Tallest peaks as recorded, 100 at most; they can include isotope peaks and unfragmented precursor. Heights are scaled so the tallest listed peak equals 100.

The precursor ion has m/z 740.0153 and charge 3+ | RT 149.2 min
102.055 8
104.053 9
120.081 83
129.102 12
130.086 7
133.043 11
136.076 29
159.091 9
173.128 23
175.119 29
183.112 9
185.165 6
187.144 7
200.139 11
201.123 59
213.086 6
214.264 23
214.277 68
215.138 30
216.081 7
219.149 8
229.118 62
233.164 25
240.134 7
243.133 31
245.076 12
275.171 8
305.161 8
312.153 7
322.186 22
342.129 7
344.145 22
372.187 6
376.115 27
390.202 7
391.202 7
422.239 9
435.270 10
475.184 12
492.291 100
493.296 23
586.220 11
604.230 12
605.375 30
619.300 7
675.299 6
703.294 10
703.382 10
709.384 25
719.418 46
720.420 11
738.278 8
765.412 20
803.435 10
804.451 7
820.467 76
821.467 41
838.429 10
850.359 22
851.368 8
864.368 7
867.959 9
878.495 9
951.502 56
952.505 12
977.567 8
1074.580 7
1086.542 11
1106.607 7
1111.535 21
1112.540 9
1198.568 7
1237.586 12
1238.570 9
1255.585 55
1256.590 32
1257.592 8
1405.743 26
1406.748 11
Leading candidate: VEMDEVFIGSC(cam)MTNIGLFR (very high, 99%)
Mods: carbamidomethylation on C11
Molecular formula: C96H152N24O30S3
Monoisotopic mass: 2217.0268 Da
Precursor error: -1.2 ppm
Explained intensity: 65%
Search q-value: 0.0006
Stretches of unproven order: V1-E2, M3-D4
Fragment ions:
ion	m/z
y1	175.119
y2	322.186
y3	435.270
y4	492.291
y5	605.375
y6	719.418
y7	820.467
y8	951.502
y9	1111.535
y10	1198.568
y11	1255.585
b2	229.118
b4	475.184
b5	604.230
b6	703.294
b7	850.359
y2-NH3	305.161
y7-NH3	803.435
y11-H2O	1237.586
y11-NH3	1238.570
b5-H2O	586.220
a2	201.123
a6	675.299
DE internal	245.076
DEV internal	344.145
EMD internal	376.115
Imm-E	102.055
Imm-M	104.053
Imm-F	120.081
Imm-C(cam)	133.043
y4 M+1	493.296
y6 M+1	720.420
y7 M+1	821.467
b7 M+1	851.368
y8 M+1	952.505
y9 M+1	1112.540
y11 M+1	1256.590
y11 M+2	1257.592

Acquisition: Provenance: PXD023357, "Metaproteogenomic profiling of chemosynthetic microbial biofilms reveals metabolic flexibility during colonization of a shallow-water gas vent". Sample details: organism: microbial mat metagenome (Epsilon- and Gammaproteobacteria); material: filamentous microbial biofilm; setting: shallow-water marine gas vent, about 3 m depth; extract: total protein, Laemmli buffer and urea, in-gel trypsin digest; method: label-free nanoLC-MS/MS, C18, Q Exactive HF, data-dependent acquisition. The proteins underwent trypsin digestion.